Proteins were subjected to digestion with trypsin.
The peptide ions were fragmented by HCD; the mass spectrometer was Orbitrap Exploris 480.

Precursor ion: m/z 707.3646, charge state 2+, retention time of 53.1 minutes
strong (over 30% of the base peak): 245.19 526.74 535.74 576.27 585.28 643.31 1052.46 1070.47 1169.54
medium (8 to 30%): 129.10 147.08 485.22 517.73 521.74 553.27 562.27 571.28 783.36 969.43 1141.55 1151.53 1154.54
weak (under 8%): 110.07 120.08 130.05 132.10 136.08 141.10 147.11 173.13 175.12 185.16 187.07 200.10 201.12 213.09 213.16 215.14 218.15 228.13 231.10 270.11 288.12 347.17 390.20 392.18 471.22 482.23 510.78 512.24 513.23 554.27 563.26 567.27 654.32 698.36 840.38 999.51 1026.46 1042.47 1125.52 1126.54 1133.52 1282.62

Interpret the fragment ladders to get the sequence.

The precursor ion (m/z 707.3646, charge 2+) has a neutral mass of 1412.715 Da.

The b ladder begins at 1.007 (a proton) and is read from the N-terminus:
b? 482.23: +481.22 = an open gap
b? 553.27: +71.04 = A
b? 654.32: +101.05 = T
b? 783.36: +129.04 = E
b? 840.38: +57.02 = G
b? 969.43: +129.05 = E
b? 1070.47: +101.04 = T
b? 1169.54: +99.07 = V
b? 1282.62: +113.08 = L/I
End of the b ladder to MH+ - H2O: 113.09 = L/I

Reading, N- to C-terminus: [481.22]ATEGETVLL (unresolved stretches are given as masses). Read L as L or I.

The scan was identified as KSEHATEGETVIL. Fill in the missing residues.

The gap of 481.22 is KSEH, calculated 481.228.
The whole peptide comes to 1412.715 Da, against 1412.715 measured.

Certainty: 99%
Peak annotations: H immonium 110.07 | y1 132.10 | int(TV-CO) 173.13 | int(VI-CO) 185.16 | int(EG) 187.07 | int(TV) 201.12 | int(TE-H2O) 213.09 | int(VI) 213.16 | int(TE) 231.10 | y2 245.19 | int(TEG-H2O) 270.11 | int(TEG) 288.12 | b7++ 392.18 | b4 482.23 | b9++ 485.22 | b10-H2O++ 526.74 | b10++ 535.74 | b5 553.27 | b11-H2O++ 576.27 | b11++ 585.28 | b6 654.32 | prec-H2O++ 698.36 | b7 783.36 | b8 840.38 | b9 969.43 | b10-H2O 1052.46 | b10 1070.47 | a11 1141.55 | b11-H2O 1151.53 | b11 1169.54 | b12 1282.62